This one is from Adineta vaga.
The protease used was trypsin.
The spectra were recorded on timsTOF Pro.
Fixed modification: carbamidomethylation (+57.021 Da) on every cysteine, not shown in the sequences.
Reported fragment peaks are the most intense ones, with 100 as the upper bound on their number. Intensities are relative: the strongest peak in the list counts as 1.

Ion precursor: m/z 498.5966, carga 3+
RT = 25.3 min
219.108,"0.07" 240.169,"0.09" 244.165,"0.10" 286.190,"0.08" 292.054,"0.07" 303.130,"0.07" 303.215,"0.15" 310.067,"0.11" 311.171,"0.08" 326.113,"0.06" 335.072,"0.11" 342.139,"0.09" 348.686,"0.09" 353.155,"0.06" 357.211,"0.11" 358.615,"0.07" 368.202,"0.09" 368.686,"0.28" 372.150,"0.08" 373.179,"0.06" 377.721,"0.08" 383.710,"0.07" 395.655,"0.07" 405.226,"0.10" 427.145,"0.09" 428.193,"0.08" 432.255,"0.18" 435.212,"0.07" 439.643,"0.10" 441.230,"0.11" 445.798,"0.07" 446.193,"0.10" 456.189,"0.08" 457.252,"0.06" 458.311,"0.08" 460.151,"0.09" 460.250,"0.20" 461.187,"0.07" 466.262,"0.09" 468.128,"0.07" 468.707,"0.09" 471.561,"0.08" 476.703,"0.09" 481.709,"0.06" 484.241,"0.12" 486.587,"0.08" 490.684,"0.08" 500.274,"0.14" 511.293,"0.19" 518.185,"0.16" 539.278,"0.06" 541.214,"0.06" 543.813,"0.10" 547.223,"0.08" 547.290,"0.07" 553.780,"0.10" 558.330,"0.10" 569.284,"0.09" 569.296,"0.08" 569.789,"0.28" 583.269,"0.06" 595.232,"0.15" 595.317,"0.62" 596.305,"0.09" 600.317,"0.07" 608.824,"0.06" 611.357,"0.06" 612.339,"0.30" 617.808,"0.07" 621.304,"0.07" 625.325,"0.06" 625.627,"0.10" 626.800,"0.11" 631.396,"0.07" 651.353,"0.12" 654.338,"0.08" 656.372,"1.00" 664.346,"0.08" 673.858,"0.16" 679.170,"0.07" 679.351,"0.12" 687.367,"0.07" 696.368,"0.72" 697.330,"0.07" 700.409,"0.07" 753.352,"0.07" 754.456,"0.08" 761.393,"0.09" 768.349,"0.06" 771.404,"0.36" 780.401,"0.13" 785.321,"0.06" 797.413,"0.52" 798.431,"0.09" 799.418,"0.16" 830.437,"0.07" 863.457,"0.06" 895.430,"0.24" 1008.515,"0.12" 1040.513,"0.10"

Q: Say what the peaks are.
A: 696.368: y5, 595.317: y4, 797.413: y6, 511.293: b5, 432.255: y3, 303.215: y2, 780.401: b7-H2O, 679.351: b6-H2O, 441.230: b8-H2O²⁺, 626.800: y10²⁺, 357.211: b3, 1040.513: y8, 569.284: y9²⁺, 348.686: y5²⁺, 286.190: y2-NH3, 456.189: int. DPGW

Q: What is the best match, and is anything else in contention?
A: KLDPGWTTYEKR (prob. 0.99)

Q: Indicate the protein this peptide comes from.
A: alpha-L-rhamnosidase (EDS130_LOCUS10847, A0A814B8G0, Adineta ricciae), residues 196 to 207 (other genes whose proteins hold it: 30).

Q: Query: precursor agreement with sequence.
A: Calculation gives m/z 498.5964, hence an error of +0.4 ppm.

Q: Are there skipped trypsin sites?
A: 2 altogether: after K1 and K11.